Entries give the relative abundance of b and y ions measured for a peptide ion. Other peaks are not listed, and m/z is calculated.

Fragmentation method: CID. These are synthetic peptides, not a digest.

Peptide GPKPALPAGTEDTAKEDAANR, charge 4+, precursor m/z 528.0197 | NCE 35
175.119	3	y1
226.137	4	b5^2+
268.472	2	y7^3+
283.176	9	b3
289.162	3	y2
331.205	47	b7^2+
338.156	4	y6^2+
360.199	9	y3
366.724	46	b8^2+
380.229	3	b4
395.235	13	b9^2+
402.204	4	y7^2+
407.190	3	y11^3+
431.236	12	y4
437.723	10	y8^2+
440.872	16	y12^3+
445.758	27	b10^2+
451.266	3	b5
459.880	24	y13^3+
478.924	3	b15^3+
483.559	7	y14^3+
488.246	17	y9^2+
510.280	100	b11^2+
515.909	8	y15^3+
545.760	31	y10^2+
546.263	27	y5
560.281	8	b17^3+
564.350	62	b6
567.793	9	b12^2+
583.960	15	b18^3+
607.639	5	b19^3+
609.634	4	y18^3+
610.281	36	y11^2+
618.317	8	b13^2+
645.653	10	b20^3+
652.332	24	y19^3+
653.836	4	b14^2+
661.403	51	b7
675.306	6	y6
684.683	16	y20^3+
689.316	82	y13^2+
717.883	4	b15^2+
724.834	26	y14^2+
732.440	22	b8
773.361	2	y15^2+
782.404	3	b16^2+
789.462	10	b9
839.918	4	b17^2+
875.436	2	b18^2+
890.509	1	b10

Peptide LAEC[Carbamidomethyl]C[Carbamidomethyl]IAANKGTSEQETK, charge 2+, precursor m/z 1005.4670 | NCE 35
377.203	7	y3
474.202	12	b4
505.262	15	y4
561.275	7	y10^2+
566.268	5	b10^2+
634.232	17	b5
721.336	27	y6
747.316	12	b6
817.369	5	b15^2+
818.354	32	b7
822.384	20	y7
848.885	32	y15^2+
879.405	85	y8
881.890	10	b16^2+
889.391	20	b8
913.406	32	y16^2+
932.414	17	b17^2+
948.925	20	y17^2+
1121.543	68	y10
1131.529	12	b10
1188.550	10	b11
1192.580	71	y11
1263.618	100	y12
1289.598	17	b12
1376.702	15	y13
1505.672	17	b14
1536.732	17	y14
1633.731	5	b15
1762.773	7	b16

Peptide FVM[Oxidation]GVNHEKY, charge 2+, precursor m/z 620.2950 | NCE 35
182.081	4	y1
247.144	22	b2
310.176	22	y2
394.180	18	b3
395.198	7	y6^2+
401.189	3	b7^2+
423.709	3	y7^2+
439.219	13	y3
451.201	24	b4
465.711	23	b8^2+
497.227	60	y8^2+
529.758	100	b9^2+
546.761	18	y9^2+
550.269	15	b5
576.278	15	y4
664.312	6	b6
690.321	34	y5
789.389	7	y6
801.371	32	b7
846.410	63	y7
930.414	60	b8
993.446	50	y8
1058.509	13	b9
1092.514	1	y9

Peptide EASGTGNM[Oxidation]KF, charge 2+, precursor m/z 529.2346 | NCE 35
166.086	14	y1
201.087	5	b2
288.119	2	b3
294.181	20	y2
345.140	1	b4
357.168	4	y6^2+
385.679	12	y7^2+
429.195	100	y8^2+
441.217	14	y3
446.188	11	b5
464.713	4	y9^2+
503.210	32	b6
555.260	14	y4
612.281	78	y5
713.329	18	y6
764.288	3	b8
770.350	20	y7
857.382	37	y8
892.383	5	b9

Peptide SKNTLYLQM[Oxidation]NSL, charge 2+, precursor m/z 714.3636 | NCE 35
216.134	3	b2
330.177	3	b3
333.177	3	y3
431.225	6	b4
474.761	2	b8^2+
480.212	22	y4
544.309	62	b5
548.279	5	b9^2+
605.300	17	b10^2+
608.271	65	y5
648.816	39	b11^2+
670.848	16	y11^2+
707.372	19	b6
721.355	13	y6
820.456	68	b7
884.418	100	y7
948.515	32	b8
997.502	12	y8
1095.550	11	b9
1098.550	4	y9
1209.593	6	b10
1212.593	15	y10

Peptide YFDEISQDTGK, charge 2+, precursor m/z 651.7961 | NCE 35
204.134	2	y2
305.182	7	y3
311.139	20	b2
420.209	13	y4
426.166	16	b3
496.730	1	y9^2+
548.267	17	y5
555.209	26	b4
570.264	6	y10^2+
635.299	100	y6
668.293	22	b5
748.384	38	y7
755.325	6	b6
877.426	20	y8
883.383	6	b7
992.453	97	y9
998.410	7	b8
1099.458	6	b9
1139.521	5	y10
1156.479	2	b10